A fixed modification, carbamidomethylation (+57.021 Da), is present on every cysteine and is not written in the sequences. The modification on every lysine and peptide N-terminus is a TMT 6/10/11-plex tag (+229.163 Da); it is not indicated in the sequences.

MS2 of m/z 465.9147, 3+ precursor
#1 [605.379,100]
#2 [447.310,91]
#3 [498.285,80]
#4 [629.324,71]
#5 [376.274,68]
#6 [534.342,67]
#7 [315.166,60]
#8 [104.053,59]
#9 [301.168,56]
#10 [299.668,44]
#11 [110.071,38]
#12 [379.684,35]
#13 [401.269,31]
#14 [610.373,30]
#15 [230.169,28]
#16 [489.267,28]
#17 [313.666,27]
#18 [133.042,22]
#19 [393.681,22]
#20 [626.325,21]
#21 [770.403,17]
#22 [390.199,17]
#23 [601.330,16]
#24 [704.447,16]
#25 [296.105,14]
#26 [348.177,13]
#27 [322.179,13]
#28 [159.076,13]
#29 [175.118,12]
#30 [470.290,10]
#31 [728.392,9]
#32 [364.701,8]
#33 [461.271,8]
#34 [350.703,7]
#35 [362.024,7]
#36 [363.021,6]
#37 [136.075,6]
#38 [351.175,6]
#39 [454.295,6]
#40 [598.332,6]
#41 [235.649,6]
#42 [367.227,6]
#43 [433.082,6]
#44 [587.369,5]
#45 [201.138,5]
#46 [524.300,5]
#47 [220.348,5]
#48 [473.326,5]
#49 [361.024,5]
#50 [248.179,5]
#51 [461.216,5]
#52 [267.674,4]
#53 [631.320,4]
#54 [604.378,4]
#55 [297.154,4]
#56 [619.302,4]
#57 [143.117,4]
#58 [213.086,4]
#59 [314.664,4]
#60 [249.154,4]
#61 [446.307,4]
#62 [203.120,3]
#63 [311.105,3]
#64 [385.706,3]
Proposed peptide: CVHCYAK
P(correct): 0.99
Alternative assignments: none
Modifications: only the fixed ones | Chemical formula: C55[13C]8H100N14[15N]2O15S2 | Calculated monoisotopic mass: 1394.7205 Da | Matched intensity: 33% | Bonds covered: 6 of 6 | Protein match: Pre-heme d1 synthase (ahbC, A0A6P1ZKS9) | Residues: 54-60 | Observed mass: 1394.722 Da
Fragment annotation: imm. H at 110.071, imm. C(cam) at 133.042, imm. Y at 136.075, tag ion at 230.169, b3(2+) at 313.666, y1 at 376.274, y4(2+) at 385.706, b1 at 390.199, b4(2+) at 393.681, y2 at 447.310, a2 at 461.271, b2 at 489.267, a3 at 598.332, y3 at 610.373, b3 at 626.325, y4 at 770.403

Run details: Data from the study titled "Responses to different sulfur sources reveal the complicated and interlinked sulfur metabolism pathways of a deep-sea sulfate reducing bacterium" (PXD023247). Species sampled: Oceanidesulfovibrio marinus. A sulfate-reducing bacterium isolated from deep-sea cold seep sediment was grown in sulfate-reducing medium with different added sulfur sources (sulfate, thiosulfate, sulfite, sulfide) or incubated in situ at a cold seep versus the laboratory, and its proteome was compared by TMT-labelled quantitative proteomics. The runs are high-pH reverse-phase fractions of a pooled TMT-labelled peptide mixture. The digest was prepared with trypsin. The instrument was Q Exactive Plus, and the fragmentation method was HCD.